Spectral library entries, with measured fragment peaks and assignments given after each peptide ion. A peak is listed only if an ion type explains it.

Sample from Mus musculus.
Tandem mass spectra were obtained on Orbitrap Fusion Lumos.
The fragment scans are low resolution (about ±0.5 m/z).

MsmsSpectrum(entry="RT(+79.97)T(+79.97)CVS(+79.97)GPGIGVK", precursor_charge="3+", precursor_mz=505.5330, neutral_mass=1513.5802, mzs=[129.16, 147.07, 246.13, 260.19, 361.21, 421.20, 447.32], intensities=[540, 718, 999, 682, 277, 257, 215], ion=["a1+ or y1-H2O+", "y1+", "y2+", "b3++", "b5++", "b3-H3PO4+", "y9++"])
Match confidence: 98%

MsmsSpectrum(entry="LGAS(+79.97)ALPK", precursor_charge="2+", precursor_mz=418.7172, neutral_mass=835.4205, mzs=[129.06, 143.04, 147.13, 226.16, 242.14, 244.16, 313.30, 391.24, 497.33], intensities=[827, 165, 999, 425, 153, 675, 410, 184, 450], ion=["y1-H2O+", "a2+", "y1+", "y2-H2O+", "b3+", "y2+", "y7-H3PO4++", "b4-H2O+", "y5-H3PO4+"])
Match confidence: 98%

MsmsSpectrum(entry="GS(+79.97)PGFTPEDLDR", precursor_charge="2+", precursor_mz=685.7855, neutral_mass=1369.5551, mzs=[175.09, 224.13, 281.19, 403.21, 428.21, 501.26, 518.26, 529.27, 636.92, 744.37, 745.34, 845.40, 846.43, 992.51, 993.50, 1049.45, 1050.53], intensities=[360, 258, 199, 227, 334, 115, 167, 219, 162, 999, 316, 430, 148, 244, 120, 337, 216], ion=["y1+", "b3-H3PO4+", "b4-H3PO4+", "y3+", "b5-H3PO4+", "y4-NH3+", "y4+", "b6-H3PO4+", "prec-H3PO4++", "y6+", "y6+ isotope", "y7+", "y7+ isotope", "y8+", "y8+ isotope", "y9+", "y9+ isotope"])
Match confidence: 99%